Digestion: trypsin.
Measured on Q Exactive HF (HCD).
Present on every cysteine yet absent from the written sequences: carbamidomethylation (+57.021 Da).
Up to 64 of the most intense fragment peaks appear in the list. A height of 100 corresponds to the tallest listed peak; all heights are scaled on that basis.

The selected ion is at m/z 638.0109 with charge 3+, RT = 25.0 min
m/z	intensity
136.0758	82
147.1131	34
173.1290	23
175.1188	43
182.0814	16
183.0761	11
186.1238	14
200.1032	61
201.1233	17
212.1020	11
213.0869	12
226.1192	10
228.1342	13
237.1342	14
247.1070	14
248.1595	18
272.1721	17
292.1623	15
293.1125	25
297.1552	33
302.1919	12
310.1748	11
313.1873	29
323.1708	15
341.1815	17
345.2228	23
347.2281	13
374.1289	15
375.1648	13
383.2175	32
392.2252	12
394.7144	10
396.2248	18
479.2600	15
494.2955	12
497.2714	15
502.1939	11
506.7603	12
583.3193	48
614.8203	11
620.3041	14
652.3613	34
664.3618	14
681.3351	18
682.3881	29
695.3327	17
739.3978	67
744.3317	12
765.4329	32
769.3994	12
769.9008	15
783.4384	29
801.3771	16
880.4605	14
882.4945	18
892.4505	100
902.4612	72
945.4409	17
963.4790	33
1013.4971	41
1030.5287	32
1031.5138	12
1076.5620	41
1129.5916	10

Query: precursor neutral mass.
Neutral mass = 3 × (m/z − 1.00728) = 1911.011 Da.

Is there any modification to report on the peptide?
No, none.

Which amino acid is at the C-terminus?
It is lysine (K).

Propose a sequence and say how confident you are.
TGKPAQVTVQYSGTFVTK (confident)

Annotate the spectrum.
147.1131 (y1) | 248.1595 (y2) | 347.2281 (y3) | 494.2955 (y4) | 652.3613 (y6) | 739.3978 (y7) | 902.4612 (y8) | 1030.5287 (y9) | 1129.5916 (y10) | 228.1342 (b5²⁺) | 583.3193 (b6) | 292.1623 (b6²⁺) | 682.3881 (b7) | 783.4384 (b8) | 392.2252 (b8²⁺) | 882.4945 (b9) | 1013.4971 (y9-NH3) | 506.7603 (y9-H2O²⁺) | 765.4329 (b8-H2O) | 383.2175 (b8-H2O²⁺) | 497.2714 (b10-NH3²⁺) | 173.1290 (VT-CO internal) | 186.1238 (GK internal) | 200.1032 (AQ internal) | 201.1233 (VT internal) | 297.1552 (PAQ internal) | 396.2248 (PAQV internal) | 136.0758 (imm(Y))

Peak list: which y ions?
y1, y2, y3, y4, y6, y7, y8, y9 and y10.

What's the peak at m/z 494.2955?
m/z 494.2955 = y4; the last 4 residues (FVTK), charge 1+.

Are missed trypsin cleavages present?
Zero missed sites.

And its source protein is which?
Alpha-2-macroglobulin (A2M, A0A452R4E0, Ursus americanus), residues 1278 to 1295; the same sequence is also encoded elsewhere (other genes: 2).